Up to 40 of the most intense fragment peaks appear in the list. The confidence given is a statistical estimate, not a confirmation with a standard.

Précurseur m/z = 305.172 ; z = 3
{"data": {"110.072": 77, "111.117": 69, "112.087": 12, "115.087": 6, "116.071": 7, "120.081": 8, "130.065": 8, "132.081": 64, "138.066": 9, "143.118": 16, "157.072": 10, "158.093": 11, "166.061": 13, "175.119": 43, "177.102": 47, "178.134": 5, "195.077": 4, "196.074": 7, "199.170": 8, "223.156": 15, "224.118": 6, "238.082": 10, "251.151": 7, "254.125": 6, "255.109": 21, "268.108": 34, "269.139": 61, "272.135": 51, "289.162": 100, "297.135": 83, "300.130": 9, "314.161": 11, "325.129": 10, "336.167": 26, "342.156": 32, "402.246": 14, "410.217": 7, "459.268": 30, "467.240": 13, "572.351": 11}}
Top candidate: FH(+57.02)IGINR
Chance of being right: 40%
Also possible: (+57.02)-FHIGINR [25%]; (+57.02)-FHLGINR [5%]
Peak assignments for the leading candidate:
  110.072 imm H
  112.087 imm R-NH3
  120.081 imm F
  158.093 y1-NH3
  175.119 y1
  272.135 y2-NH3
  289.162 y2
  314.161 a2
  342.156 b2
  402.246 y3
  459.268 y4
  572.351 y5

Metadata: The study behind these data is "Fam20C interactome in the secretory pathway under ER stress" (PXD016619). This one is from Homo sapiens. Recorded for this sample: strain: HepG2; material: cells; genotype: FLAG-tagged Fam20C overexpression; extract: anti-FLAG immunoprecipitation, in-gel digest. Enzyme: trypsin. Which instrument and fragmentation? Q Exactive and HCD.